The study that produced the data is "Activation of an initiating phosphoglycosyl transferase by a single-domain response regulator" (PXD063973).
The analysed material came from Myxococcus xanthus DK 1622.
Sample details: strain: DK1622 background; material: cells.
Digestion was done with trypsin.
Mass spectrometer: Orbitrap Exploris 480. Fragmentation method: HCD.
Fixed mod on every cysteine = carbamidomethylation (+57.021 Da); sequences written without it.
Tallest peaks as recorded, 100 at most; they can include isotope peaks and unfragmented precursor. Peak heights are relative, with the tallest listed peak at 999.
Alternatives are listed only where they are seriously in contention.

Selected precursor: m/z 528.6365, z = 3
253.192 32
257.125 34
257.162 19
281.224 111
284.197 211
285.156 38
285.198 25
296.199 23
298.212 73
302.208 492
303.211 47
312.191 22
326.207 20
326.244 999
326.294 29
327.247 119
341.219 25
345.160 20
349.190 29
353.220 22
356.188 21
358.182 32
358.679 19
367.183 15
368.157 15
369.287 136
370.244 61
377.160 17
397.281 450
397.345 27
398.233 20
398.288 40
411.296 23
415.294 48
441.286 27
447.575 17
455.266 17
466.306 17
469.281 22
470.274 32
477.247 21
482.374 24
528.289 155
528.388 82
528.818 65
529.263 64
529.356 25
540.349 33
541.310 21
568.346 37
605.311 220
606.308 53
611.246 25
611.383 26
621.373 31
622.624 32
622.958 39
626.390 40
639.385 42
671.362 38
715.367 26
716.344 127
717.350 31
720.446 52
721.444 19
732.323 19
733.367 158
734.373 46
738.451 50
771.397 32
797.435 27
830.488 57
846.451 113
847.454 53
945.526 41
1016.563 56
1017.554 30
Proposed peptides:
1. GLGGIGLAVIQGAQMAK, very high
Modifications: none; Calculated monoisotopic mass: 1582.8865 Da; Precursor error: +0.7 ppm; Cleavages seen: 10 of 16; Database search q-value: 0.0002; From protein: S-(hydroxymethyl)glutathione dehydrogenase (MXAN_7094, Q1CWL6); Protein positions: 194-210; Neutral mass: 1582.888 Da; Peptide ends: one end was not made by the enzyme; Order taken from the database: G1-G4, G12-A13, M15-K17
Explained peaks: y3 at 349.19 | y4 at 477.25 | y6 at 605.31 | y7 at 733.37 | y7^2 at 367.18 | y8 at 846.45 | y9 at 945.53 | y10 at 1016.56 | b4 at 285.16 | b5 at 398.23 | b6 at 455.27 | b7 at 568.35 | b8 at 639.39 | b9 at 738.45 | y7-NH3 at 716.34 | b8-H2O at 621.37 | b9-H2O at 720.45 | a4 at 257.16 | a5 at 370.24 | a7 at 540.35 | int. QGA at 257.13 | int. IGL at 284.20 | int. VIQ at 341.22 | int. LAVI at 397.28 | int. IGL iso1 at 285.20 | int. LAVI iso1 at 398.29 | y7-NH3 iso1 at 717.35 | b9-H2O iso1 at 721.44 | y7 iso1 at 734.37 | y8 iso1 at 847.45